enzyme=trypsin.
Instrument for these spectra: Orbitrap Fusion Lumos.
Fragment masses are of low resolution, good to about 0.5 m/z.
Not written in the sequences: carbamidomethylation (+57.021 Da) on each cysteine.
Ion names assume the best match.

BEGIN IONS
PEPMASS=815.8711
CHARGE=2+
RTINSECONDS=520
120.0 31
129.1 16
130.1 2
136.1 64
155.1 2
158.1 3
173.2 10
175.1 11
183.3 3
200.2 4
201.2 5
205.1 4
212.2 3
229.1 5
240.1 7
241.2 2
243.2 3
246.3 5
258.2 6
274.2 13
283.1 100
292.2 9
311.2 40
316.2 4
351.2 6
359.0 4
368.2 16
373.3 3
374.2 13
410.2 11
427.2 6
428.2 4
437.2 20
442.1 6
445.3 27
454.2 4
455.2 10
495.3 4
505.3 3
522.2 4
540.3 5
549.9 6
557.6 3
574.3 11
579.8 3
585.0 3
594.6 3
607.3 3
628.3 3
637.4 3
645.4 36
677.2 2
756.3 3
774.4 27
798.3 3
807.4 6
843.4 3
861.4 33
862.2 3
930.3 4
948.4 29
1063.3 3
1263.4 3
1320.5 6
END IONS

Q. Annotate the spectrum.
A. 175.1 (y1); 246.3 (y2); 374.2 (y4); 445.3 (y5); 574.3 (y6); 645.4 (y7); 774.4 (y8); 861.4 (y9); 948.4 (y10); 1320.5 (y14); 311.2 (b2); 368.2 (b3); 455.2 (b4); 158.1 (y1-NH3); 229.1 (y2-NH3); 628.3 (y7-NH3); 756.3 (y8-H2O); 843.4 (y9-H2O); 437.2 (b4-H2O); 283.1 (a2); 540.3 (a5); 120.0 (Imm-F); 862.2 (y9 13C)

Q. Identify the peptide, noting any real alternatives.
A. YFGSIDSSEAEAGAAR
Estimated confidence: firm
Other contenders: nothing close